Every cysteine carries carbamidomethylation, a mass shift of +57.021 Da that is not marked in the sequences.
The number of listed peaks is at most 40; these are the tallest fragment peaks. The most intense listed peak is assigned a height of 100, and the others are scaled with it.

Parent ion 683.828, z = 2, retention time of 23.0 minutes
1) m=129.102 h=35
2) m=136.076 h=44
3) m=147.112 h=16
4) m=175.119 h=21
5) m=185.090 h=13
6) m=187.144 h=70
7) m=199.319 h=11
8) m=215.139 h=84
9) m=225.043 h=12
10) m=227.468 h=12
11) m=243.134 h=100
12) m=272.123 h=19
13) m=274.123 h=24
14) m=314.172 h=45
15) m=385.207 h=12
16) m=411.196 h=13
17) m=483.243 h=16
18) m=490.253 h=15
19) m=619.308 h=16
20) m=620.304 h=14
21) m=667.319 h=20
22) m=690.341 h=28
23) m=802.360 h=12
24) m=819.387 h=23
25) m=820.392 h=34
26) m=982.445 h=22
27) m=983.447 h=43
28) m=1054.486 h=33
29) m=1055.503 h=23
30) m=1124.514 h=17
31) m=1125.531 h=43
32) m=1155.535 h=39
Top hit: LEAAYEASQQEK - 0.99
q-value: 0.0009
What each peak is:
ion	m/z
y1-H2O	129.102
imm. Y	136.076
y1	147.112
a2	215.139
b2	243.134
internal EAA	272.123
b3	314.172
b4	385.207
y5	619.308
y6	690.341
y7-NH3	802.360
y7	819.387
y8	982.445
y10	1124.514

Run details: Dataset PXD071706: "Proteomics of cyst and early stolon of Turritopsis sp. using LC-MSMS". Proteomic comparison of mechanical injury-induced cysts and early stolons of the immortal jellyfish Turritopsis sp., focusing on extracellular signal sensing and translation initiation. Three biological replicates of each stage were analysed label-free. Sample conditions: organism: Turritopsis sp; material: early stolon; treatment: mechanical injury. The protease here was trypsin. Spectra were recorded on LTQ Orbitrap using HCD fragmentation.